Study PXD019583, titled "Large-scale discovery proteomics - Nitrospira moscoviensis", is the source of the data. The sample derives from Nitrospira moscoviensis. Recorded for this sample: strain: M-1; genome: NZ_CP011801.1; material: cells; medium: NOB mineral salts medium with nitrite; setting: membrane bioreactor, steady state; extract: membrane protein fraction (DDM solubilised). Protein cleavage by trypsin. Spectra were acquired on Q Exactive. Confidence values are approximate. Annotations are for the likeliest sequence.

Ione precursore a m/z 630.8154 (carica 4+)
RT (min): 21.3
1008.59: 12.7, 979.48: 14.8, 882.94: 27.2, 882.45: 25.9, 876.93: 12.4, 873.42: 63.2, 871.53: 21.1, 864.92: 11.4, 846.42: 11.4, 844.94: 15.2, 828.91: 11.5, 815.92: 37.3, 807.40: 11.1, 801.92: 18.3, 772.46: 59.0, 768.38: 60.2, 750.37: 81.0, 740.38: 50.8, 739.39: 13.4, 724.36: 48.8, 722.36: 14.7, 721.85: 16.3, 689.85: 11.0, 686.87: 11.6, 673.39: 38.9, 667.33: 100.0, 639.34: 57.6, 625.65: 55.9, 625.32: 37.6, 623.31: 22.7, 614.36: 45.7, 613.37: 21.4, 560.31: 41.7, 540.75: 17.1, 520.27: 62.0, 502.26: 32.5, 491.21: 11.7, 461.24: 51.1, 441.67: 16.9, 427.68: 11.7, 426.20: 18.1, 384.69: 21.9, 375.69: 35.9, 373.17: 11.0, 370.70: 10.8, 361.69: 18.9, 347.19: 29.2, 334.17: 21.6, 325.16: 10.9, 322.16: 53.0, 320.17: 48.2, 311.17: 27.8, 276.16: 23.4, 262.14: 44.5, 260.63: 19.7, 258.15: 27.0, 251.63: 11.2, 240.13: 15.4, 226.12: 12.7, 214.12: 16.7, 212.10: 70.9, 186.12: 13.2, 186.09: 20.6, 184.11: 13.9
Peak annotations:
  184.11 PN-CO internal
  186.09 NA internal
  186.12 NV-CO internal
  212.10 PN internal
  214.12 NV internal
  251.63 b4-H2O^2
  258.15 y2-H2O
  260.63 b4^2
  276.16 y2
  311.17 PNV internal
  322.16 b2
  325.16 b5-H2O^2
  334.17 b5^2
  347.19 y3
  375.69 b6-H2O^2
  384.69 b6^2
  426.20 PNVD internal
  461.24 y4
  502.26 b4-H2O
  520.27 b4
  560.31 y5
  639.34 a5
  667.33 b5
  673.39 y6
  689.85 y13-CH4SO^2
  721.85 y13^2
  740.38 a6
  750.37 b6-H2O
  768.38 b6
  772.46 y7
  844.94 y16-CH4SO^2
  871.53 y8
  876.93 y16^2
  979.48 b8
  1008.59 y9
Match: (fo)-HRPTFTPNVDM(ox)GDHVVIVNAEK (probable)
Calculated mass: 2519.2227 Da | Share of listed intensity explained: 62% | Backbone bonds with an ion: 14 of 21 | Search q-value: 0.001 | From protein: Large ribosomal subunit protein uL13 (rplM, A0A0K2GC42) | Location: 40-61 | Species: Nitrospira moscoviensis | Precursor neutral mass: 2519.232 Da | Order taken from the database: H1-R2, P3-T4, P7-N8, D10-D13, E21-K22